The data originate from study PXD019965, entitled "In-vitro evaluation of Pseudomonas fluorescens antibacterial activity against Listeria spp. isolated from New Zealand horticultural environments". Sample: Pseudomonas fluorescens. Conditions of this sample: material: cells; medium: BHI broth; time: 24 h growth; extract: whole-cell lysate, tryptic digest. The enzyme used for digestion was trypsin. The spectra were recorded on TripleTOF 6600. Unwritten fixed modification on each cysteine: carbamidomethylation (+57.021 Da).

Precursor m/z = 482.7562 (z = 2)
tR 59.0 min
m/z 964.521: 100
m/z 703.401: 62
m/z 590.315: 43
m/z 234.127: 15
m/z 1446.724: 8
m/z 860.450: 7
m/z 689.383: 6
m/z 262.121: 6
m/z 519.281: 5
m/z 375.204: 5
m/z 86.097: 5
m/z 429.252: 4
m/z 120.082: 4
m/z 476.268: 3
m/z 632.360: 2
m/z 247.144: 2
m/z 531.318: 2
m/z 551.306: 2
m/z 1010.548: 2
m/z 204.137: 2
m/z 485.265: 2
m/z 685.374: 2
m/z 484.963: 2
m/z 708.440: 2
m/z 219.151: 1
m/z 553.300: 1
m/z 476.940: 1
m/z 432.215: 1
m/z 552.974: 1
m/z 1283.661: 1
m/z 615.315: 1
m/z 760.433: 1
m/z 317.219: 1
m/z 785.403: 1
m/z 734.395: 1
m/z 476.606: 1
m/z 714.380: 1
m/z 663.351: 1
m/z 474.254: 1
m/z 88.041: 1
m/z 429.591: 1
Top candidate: NFLASDLGK (secure, 99%)
Modified residues: none; Chemical formula: C43H69N11O14; Theoretical neutral mass: 963.5025 Da; Share of listed intensity explained: 80%; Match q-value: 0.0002; Source protein: Chaperone SurA (surA, Q3K5T4); Residues the ladder does not order: N1-F2, S5-D6, G8-K9
Explained peaks:
m/z 964.521: 100 prec
m/z 703.401: 62 y7
m/z 590.315: 43 y6
m/z 234.127: 15 a2
m/z 1446.724: 8 none
m/z 860.450: 7 none
m/z 689.383: 6 none
m/z 262.121: 6 b2
m/z 519.281: 5 y5
m/z 375.204: 5 b3
m/z 86.097: 5 imm L/I
m/z 429.252: 4 none
m/z 120.082: 4 imm F
m/z 476.268: 3 none
m/z 632.360: 2 none
m/z 247.144: 2 none
m/z 531.318: 2 none
m/z 551.306: 2 none
m/z 1010.548: 2 none
m/z 204.137: 2 y2
m/z 485.265: 2 none
m/z 685.374: 2 none
m/z 484.963: 2 none
m/z 708.440: 2 none
m/z 219.151: 1 none
m/z 553.300: 1 none
m/z 476.940: 1 none
m/z 432.215: 1 none
m/z 552.974: 1 none
m/z 1283.661: 1 none
m/z 615.315: 1 none
m/z 760.433: 1 none
m/z 317.219: 1 y3
m/z 785.403: 1 none
m/z 734.395: 1 none
m/z 476.606: 1 none
m/z 714.380: 1 none
m/z 663.351: 1 none
m/z 474.254: 1 prec-NH3++
m/z 88.041: 1 imm D
m/z 429.591: 1 none